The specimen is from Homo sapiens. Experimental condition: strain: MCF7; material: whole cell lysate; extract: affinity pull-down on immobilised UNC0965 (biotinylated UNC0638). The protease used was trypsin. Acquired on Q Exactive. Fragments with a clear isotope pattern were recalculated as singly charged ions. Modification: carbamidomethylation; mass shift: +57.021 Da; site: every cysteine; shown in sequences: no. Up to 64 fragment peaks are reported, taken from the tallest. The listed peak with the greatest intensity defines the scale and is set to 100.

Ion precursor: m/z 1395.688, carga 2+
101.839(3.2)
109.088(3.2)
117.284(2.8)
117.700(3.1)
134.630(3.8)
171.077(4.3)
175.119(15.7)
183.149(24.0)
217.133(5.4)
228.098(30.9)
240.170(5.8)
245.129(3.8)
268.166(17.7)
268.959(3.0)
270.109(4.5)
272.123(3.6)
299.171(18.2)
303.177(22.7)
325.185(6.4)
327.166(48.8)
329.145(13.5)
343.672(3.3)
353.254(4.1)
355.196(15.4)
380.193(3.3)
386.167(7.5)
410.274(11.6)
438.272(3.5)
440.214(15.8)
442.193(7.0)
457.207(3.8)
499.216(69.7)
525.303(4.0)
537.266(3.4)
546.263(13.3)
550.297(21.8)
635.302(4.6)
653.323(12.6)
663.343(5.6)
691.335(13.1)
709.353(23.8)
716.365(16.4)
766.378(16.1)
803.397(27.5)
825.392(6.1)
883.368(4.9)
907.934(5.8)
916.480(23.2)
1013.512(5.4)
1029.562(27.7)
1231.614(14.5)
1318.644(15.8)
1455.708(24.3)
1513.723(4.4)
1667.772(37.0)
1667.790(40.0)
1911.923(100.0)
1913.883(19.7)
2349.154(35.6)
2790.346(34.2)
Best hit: (ac)-AGGVDGPIGIPFPDHSSDILSGLNEQR (confidence 0.99)
Molecular formula: C121H188N34O42; Bond coverage: 20 of 26; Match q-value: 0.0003; Protein match: Zinc finger and BTB domain-containing protein 7A (ZBTB7A, O95365)
Fragment assignments:
ion	m/z
y17	1911.923
b6	499.216
b4	327.166
y15	1667.790
y22	2349.154
prec	2790.346
b3	228.098
y9	1029.562
y7	803.397
y13	1455.708
b8	709.353
y8	916.480
y2	303.177
a4	299.171
internal GPI	268.166
y6	716.365
b9	766.378
y12	1318.644
y1	175.119
y11	1231.614
internal GGVD	329.145
y4	546.263
b8-H2O	691.335
b5	442.193
internal GPIG	325.185
y15-H2O^2+	825.392
y16^2+	907.934
internal PF-CO	217.133
internal DGP	270.109
b2	171.077
internal PFPD	457.207
internal PF	245.129
internal GVD	272.123